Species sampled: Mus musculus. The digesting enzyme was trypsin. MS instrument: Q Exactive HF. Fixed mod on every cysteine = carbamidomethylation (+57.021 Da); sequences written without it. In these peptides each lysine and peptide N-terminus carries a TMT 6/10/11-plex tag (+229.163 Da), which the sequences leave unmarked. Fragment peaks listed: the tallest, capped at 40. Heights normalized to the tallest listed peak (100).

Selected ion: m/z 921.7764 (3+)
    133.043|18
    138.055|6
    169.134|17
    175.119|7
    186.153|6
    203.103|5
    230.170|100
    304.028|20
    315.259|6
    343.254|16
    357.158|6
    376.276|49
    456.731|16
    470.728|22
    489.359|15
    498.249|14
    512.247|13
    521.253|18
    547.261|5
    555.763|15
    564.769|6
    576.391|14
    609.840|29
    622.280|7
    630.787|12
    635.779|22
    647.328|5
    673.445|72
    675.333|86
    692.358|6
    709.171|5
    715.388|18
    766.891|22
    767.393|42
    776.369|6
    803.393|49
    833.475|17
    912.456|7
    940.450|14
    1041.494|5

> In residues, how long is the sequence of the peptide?
It has 20 residues.

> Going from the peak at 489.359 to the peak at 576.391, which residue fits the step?
Here the gap is 87.032, a match for serine (S) with its residue mass of 87.032.

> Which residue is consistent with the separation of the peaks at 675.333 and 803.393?
It works out to 128.060, which fits glutamine (Q) (residue mass 128.059).

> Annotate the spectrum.
ion	m/z
y1	376.276
y2	489.359
y3	576.391
y4	673.445
y5	833.475
b1	343.254
b4	675.333
b5	803.393
b6	940.450
b6(2+)	470.728
b7	1041.494
b7(2+)	521.253
b8(2+)	564.769
b7-H2O(2+)	512.247
b8-H2O(2+)	555.763
b9-H2O(2+)	635.779
a1	315.259
a6	912.456
int. CPV	357.158
imm(C(cam))	133.043
intact tag	230.170

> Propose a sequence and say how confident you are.
IGCDQHTSCPVGQTCCPSLK - very high

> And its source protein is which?
Progranulin (Grn, P28798), residues 440 to 459.

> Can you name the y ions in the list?
y1, y2, y3, y4 and y5.

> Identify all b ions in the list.
b1, b4, b5, b6, b7 and b8.